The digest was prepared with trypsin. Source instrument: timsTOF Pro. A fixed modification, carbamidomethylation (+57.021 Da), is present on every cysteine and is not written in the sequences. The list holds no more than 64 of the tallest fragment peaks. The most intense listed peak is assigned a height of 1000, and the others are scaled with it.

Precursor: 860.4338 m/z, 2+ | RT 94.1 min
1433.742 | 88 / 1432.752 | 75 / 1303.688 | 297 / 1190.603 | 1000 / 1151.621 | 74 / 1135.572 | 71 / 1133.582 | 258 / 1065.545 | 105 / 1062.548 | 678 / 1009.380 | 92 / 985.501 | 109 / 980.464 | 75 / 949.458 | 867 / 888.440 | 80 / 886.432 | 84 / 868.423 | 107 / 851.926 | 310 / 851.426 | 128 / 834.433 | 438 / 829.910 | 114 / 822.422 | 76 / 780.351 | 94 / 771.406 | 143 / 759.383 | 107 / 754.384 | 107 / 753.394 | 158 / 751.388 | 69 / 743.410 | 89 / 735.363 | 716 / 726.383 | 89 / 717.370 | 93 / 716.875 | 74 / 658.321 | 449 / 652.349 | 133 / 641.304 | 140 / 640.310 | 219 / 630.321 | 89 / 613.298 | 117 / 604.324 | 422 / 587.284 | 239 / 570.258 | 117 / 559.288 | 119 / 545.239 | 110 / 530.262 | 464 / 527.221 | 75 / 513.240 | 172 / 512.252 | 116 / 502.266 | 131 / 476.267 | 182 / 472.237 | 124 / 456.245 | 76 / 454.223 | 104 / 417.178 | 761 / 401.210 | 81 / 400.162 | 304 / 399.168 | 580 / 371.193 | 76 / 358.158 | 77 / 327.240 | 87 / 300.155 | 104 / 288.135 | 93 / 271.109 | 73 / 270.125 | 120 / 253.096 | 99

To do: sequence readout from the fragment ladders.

Charge 2+ and m/z 860.4338 put the neutral mass of the precursor at 1718.853 Da.

y ions, from the C-terminus, starting at water plus a proton (19.018):
y? 476.267: +457.249 = an unassigned stretch
y? 604.324: +128.057 = Q
y? 735.363: +131.039 = M
y? 834.433: +99.070 = V
y? 949.458: +115.025 = D
y? 1062.548: +113.090 = L/I
y? 1133.582: +71.034 = A
y? 1190.603: +57.021 = G
y? 1303.688: +113.085 = L/I
End of the y ladder to MH+: 416.17 = an unassigned stretch

b ladder (N-terminus first), start = proton (1.007):
b2 288.135: +287.128 = a gap (could be M + R, or T + W, in either order)
b3 417.178: +129.043 = E
b4 530.262: +113.084 = L/I
b5 587.284: +57.022 = G
b6 658.321: +71.037 = A
b7 771.406: +113.085 = L/I
b8 886.432: +115.026 = D
b9 985.501: +99.069 = V

Partial sequence: (287.128 Da)ELGALDVMQ(457.249 Da). L is written for L/I.

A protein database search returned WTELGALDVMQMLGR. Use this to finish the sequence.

287.128 = WT (calculated 287.127)
457.249 = MLGR (calculated 457.247)
Calculated mass 1718.848 Da; observed 1718.853 Da.

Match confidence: 99%
Fragment annotation:
y4	476.27
y5	604.32
y6	735.36
y7	834.43
y8	949.46
y9	1062.55
y10	1133.58
y11	1190.60
y12	1303.69
y12(2+)	652.35
y13(2+)	716.88
b2	288.14
b3	417.18
b4	530.26
b5	587.28
b6	658.32
b7	771.41
b8	886.43
b9	985.50
b2-H2O	270.13
b3-H2O	399.17
b4-H2O	512.25
b6-H2O	640.31
b7-H2O	753.39
b8-H2O	868.42
a4	502.27
a5	559.29
a6	630.32
a7	743.41
prec-H2O(2+)	851.43
prec-NH3(2+)	851.93
int ELG	300.16
int ELGA	371.19
y13(2+) isotope	717.37